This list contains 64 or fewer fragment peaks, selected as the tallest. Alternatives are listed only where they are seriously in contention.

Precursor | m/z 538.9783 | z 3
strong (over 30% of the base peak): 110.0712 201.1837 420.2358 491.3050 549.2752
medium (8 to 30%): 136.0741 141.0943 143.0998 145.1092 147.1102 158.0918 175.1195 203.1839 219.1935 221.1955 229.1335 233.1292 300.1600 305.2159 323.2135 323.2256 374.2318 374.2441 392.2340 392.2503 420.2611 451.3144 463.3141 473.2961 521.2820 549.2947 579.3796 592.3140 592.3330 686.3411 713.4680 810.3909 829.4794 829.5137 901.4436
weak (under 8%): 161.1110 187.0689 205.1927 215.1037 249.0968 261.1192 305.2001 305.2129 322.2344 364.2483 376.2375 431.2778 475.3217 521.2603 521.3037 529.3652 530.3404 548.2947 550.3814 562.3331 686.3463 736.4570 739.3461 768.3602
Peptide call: [iTRAQ8plex]-DTAM[Oxidation]ALLQK[iTRAQ8plex]
How sure: high, 99%
Next best: -
Modified residues: an iTRAQ 8-plex tag on the N-terminus, oxidation on M4 and an iTRAQ 8-plex tag on K9 | Elemental formula: C56[13C]14H123N17[15N]2O21S | Bond coverage: 6 of 8 | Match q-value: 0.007 | From protein: A-type ATP synthase subunit A (atpA, A0A097QSG0) | Location: 457-465 | Protein's organism: Thermococcus eurythermalis
Peak annotations:
* 451.3144 = y_1
* 420.2358 = b_1
* 521.2820 = b_2
* 592.3140 = b_3
* 739.3461 = b_4
* 810.3909 = b_5
* 305.2129 = cleaved tag

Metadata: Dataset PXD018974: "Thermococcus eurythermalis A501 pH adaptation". Source organism: Thermococcus eurythermalis. Cells lysed in urea/thiourea/CHAPS buffer, reduced, alkylated and acetone-precipitated; trypsin digest; 8-plex iTRAQ labelling; SCX fractionation into 20 fractions; nano-LC C18 reversed-phase, TripleTOF 5600, IDA positive mode. Sample conditions: strain: A501; material: cells; medium: Thermococcales rich medium; time: mid-exponential phase; mixed conditions: pH 4, pH 7 (control), pH 9; genome: CP008887-CP008888. Protease: trypsin. For these measurements the instrument was TripleTOF 5600.